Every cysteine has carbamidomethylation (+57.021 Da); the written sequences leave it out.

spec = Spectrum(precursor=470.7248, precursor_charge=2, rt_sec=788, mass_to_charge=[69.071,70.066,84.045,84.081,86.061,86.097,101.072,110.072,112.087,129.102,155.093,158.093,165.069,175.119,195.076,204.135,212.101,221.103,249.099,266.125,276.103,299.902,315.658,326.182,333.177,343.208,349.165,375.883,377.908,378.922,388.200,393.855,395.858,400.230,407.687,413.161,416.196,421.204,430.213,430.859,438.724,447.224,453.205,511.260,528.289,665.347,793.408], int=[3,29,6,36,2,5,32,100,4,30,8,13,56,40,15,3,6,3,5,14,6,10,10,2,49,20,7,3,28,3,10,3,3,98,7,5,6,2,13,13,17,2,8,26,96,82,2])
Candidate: M(+15.99)QHQGPAR (confidence 0.99)
PTMs: oxidation on M1; Monoisotopic mass: 939.4345 Da; Error: +0.6 ppm; Share of listed intensity explained: 69%; Precursor neutral mass: 939.435 Da; Order not fixed by the main ion series: P6-A7
Labelled peaks:
- imm. H, 110.072
- y4, 400.230
- y5, 528.289
- y6, 665.347
- y6(2+), 333.177
- y1, 175.119
- imm. Q, 101.072
- imm. P, 70.066
- y5-NH3, 511.260
- y3, 343.208
- parent-CH4SO(2+), 438.724
- int(QH), 266.125
- y1-NH3, 158.093
- b3-CH4SO, 349.165
- b2, 276.103
- b2-CH4SO, 212.101
- imm. Q-NH3, 84.045
- b3, 413.161
- imm. R-NH3, 112.087
- y3-NH3, 326.182
- y7, 793.408

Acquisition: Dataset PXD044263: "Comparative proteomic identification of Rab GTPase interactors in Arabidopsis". The sample derives from Arabidopsis thaliana. Recorded for this sample: strain: Col-0; material: roots; treatment: naphthyl acetic acid; dose: 5 µM; time: 3 days after treatment (17 days growth); medium: 0.3x Murashige and Skoog, 1% sucrose, liquid; extract: anti-GFP co-immunoprecipitation of crosslinked microsomes. Digestion enzyme: trypsin. Spectra were acquired on Q Exactive.